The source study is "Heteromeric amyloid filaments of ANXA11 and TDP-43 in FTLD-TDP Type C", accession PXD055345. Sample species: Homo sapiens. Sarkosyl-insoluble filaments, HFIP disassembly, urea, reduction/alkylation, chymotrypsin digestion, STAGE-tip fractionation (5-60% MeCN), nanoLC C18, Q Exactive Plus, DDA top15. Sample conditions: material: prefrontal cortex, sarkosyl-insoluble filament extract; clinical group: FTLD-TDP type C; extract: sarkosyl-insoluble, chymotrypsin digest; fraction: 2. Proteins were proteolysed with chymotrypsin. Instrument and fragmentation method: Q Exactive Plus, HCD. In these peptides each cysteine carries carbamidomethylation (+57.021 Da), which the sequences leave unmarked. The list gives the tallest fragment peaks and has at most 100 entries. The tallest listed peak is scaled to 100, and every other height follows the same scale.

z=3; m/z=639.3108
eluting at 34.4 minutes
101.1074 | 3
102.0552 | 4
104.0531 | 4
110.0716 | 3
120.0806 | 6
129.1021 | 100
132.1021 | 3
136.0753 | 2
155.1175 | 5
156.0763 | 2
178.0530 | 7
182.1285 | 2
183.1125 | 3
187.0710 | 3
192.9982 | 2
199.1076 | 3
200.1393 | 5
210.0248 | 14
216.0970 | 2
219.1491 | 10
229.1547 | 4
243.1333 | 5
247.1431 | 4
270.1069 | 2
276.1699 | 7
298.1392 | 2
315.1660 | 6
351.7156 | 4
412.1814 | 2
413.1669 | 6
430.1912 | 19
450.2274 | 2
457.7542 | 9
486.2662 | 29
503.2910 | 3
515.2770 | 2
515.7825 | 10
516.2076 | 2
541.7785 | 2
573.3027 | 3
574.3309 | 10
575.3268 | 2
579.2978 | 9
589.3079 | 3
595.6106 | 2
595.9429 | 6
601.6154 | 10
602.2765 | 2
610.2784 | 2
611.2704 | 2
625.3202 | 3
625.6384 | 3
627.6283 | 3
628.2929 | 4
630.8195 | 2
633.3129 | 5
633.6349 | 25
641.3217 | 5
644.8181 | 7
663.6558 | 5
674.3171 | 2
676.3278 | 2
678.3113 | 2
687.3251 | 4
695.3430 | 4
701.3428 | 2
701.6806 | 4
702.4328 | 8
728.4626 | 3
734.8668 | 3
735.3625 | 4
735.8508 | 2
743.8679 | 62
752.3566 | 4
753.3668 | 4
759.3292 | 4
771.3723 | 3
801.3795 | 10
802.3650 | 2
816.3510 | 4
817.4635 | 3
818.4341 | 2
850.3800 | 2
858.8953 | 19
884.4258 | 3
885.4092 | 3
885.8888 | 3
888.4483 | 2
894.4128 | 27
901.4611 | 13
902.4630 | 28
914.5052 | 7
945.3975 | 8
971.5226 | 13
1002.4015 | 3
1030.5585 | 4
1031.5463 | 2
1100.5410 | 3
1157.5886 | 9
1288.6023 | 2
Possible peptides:
- KADDPTMGEGPDKARSQL | 99%
Formula: C78H130N24O30S | Monoisotopic mass: 1914.9105 Da | Mass error: +0.0 ppm | Bond coverage: 14 of 17 | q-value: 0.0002 | From protein: Syntaxin-binding protein 1 (STXBP1, P61764) | Residues whose order the peaks leave open: P11-D12, R15-Q17
Peak assignments:
132.1021 y1
503.2910 y4
574.3309 y5
702.4328 y6
351.7156 y6²⁺
914.5052 y8
457.7542 y8²⁺
971.5226 y9
486.2662 y9²⁺
1157.5886 y11
579.2978 y11²⁺
644.8181 y12²⁺
695.3430 y13²⁺
743.8679 y14²⁺
801.3795 y15²⁺
858.8953 y16²⁺
894.4128 y17²⁺
200.1393 b2
315.1660 b3
430.1912 b4
628.2929 b6
759.3292 b7
816.3510 b8
945.3975 b9
243.1333 y2-NH3
541.7785 y10-H2O²⁺
734.8668 y14-H2O²⁺
735.3625 y14-NH3²⁺
850.3800 y16-NH3²⁺
885.4092 y17-H2O²⁺
182.1285 b2-H2O
183.1125 b2-NH3
298.1392 b3-NH3
412.1814 b4-H2O
413.1669 b4-NH3
610.2784 b6-H2O
611.2704 b6-NH3
101.1074 a1
633.3129 parent-H2O³⁺
633.6349 parent-NH3³⁺
187.0710 int AD
199.1076 int PT
216.0970 int SQ
270.1069 int GPD
516.2076 int PTMGE
102.0552 immonium E
104.0531 immonium M